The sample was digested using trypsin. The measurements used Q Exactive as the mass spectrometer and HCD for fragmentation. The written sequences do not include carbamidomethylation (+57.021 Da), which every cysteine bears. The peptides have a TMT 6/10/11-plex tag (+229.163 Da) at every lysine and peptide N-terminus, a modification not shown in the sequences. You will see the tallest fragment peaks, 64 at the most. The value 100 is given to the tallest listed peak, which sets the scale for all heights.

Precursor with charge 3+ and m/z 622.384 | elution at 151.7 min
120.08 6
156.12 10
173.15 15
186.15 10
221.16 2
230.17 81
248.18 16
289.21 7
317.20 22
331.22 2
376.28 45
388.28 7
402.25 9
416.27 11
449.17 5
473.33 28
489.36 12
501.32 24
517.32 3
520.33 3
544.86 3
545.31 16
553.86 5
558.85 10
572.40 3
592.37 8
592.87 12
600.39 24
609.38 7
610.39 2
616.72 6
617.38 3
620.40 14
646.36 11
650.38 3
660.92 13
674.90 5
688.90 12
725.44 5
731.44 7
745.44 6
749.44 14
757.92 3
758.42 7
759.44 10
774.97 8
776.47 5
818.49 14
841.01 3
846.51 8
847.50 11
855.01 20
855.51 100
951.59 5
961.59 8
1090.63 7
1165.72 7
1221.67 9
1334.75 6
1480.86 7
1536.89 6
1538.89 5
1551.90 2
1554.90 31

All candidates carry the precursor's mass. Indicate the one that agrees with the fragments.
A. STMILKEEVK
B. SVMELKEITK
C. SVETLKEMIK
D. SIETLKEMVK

C - SVETLKEMIK.

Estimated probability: 0.99
What each peak is:
cleaved tag	230.17
a1	289.21
b1	317.20
y1	376.28
a2	388.28
b2	416.27
y2	489.36
a3	517.32
b3	545.31
y5^2	553.86
b6^2	558.85
int TLK	572.40
int LKE	600.39
y6^2	610.39
y3	620.40
b4	646.36
y7^2	660.92
b8^2	688.90
y8^2	725.44
b9^2	745.44
y4	749.44
b5	759.44
y9^2	774.97